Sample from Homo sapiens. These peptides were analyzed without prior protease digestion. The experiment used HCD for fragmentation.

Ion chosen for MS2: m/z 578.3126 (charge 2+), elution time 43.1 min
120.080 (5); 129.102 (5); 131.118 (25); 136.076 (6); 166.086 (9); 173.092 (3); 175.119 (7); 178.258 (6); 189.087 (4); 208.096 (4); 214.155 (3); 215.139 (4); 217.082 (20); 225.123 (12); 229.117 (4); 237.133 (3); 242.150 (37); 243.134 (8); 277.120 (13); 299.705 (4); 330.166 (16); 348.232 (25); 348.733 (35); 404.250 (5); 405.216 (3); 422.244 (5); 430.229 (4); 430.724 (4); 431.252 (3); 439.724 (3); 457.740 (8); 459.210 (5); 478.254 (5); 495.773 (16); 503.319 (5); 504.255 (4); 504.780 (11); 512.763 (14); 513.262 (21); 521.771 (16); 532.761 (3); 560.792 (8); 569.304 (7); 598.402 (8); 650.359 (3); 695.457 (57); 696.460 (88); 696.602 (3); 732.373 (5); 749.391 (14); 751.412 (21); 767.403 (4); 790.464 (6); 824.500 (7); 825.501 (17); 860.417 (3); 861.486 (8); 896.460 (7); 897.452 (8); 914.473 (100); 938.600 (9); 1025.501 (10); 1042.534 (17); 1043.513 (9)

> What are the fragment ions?
166.086: y(1)+
650.359: y(5)+
751.412: y(6)+
914.473: y(7)+
457.740: y(7)++
1042.534: y(8)+
521.771: y(8)++
242.150: b(2)+
405.216: b(3)+
790.464: b(6)+
861.486: b(7)+
431.252: b(7)++
495.773: b(8)++
277.120: y(2)-H2O+
896.460: y(7)-H2O+
897.452: y(7)-NH3+
1025.501: y(8)-NH3+
512.763: y(8)-H2O++
513.262: y(8)-NH3++
225.123: b(2)-NH3+
422.244: b(7)-H2O++
214.155: a(2)+
569.304: prec-H2O++
120.080: F immonium
136.076: Y immonium

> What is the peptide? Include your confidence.
LQYTRKAEF - 99%
Another precursor seems to contribute: TDLEPPVVKR [z=2] - y(1)+ 175.119, b(2)+ 217.082, b(3)+ 330.166, b(4)+ 459.210, y(5)+ 598.402, y(6)+ 695.457, y(7)+ 824.500